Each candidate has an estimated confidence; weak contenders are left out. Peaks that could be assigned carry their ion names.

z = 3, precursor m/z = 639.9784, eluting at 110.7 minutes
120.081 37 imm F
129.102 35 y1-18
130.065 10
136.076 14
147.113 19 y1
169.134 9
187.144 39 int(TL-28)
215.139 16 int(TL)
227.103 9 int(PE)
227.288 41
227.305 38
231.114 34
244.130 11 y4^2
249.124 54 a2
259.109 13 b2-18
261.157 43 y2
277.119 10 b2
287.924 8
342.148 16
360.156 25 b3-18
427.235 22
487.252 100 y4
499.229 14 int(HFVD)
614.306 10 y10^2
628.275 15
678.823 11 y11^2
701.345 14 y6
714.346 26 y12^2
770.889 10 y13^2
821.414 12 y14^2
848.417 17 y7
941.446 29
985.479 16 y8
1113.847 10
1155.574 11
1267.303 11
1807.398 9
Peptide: EFTLAEIEHFVDPENK
Confidence: very high
Modified residues: none
Intensity explained: 66%
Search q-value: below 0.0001
Measured neutral mass: 1916.913 Da
Order not fixed by the main ion series: E1-F2, I7-E8, V11-D12, P13-E14

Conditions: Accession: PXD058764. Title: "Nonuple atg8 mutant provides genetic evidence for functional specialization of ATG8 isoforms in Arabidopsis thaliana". Derived from Arabidopsis thaliana. The sample: strain: Col-0; material: seedlings, 7-day-old; extract: streptavidin pull-down of biotinylated proteins, on-bead trypsin digest. Proteolysis was carried out with trypsin. Spectra were acquired by HCD fragmentation; the instrument was Orbitrap Exploris 480.